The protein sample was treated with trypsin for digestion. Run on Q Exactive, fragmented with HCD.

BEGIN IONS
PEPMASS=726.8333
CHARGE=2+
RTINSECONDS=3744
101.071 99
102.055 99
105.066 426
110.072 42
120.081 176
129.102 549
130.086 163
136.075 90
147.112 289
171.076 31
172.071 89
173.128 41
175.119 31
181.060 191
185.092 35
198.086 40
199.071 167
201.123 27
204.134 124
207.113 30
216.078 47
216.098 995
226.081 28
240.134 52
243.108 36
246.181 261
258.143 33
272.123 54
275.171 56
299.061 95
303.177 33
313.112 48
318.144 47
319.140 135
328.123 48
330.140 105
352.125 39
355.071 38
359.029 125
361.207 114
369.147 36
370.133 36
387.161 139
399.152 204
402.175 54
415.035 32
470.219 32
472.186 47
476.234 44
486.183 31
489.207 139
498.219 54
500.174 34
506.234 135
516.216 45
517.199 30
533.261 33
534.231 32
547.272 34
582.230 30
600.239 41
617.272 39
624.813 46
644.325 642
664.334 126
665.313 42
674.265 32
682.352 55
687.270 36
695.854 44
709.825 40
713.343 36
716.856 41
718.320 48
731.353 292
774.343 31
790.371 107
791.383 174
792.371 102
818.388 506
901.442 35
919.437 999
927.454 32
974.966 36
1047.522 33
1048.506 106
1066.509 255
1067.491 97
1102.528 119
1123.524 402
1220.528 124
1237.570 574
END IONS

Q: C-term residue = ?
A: That is lysine (K).

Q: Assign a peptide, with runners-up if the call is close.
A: SQNGFTSSPADDVK
Confidence in the match: confident, 99%
Alternatives: none

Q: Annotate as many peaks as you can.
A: imm. Q (101.07), imm. F (120.08), y1-H2O (129.10), y1-NH3 (130.09), y1 (147.11), internal-NG (172.07), internal-SP (185.09), b2-H2O (198.09), b2-NH3 (199.07), b2 (216.10), internal-QN (243.11), y2 (246.18), internal-SSP (272.12), b3-NH3 (313.11), internal-NGF (319.14), b3 (330.14), y3 (361.21), b4-NH3 (370.13), b4 (387.16), internal-PADD (399.15), y4 (476.23), internal-PADDV (498.22), a5 (506.23), b5-H2O (516.22), b5-NH3 (517.20), b5 (534.23), y5 (547.27), b6-H2O (617.27), y6 (644.33), y7-H2O (713.34), p-NH3++ (718.32), y7 (731.35), y8 (818.39), y9 (919.44), y10 (1066.51), y11 (1123.52), y12 (1237.57)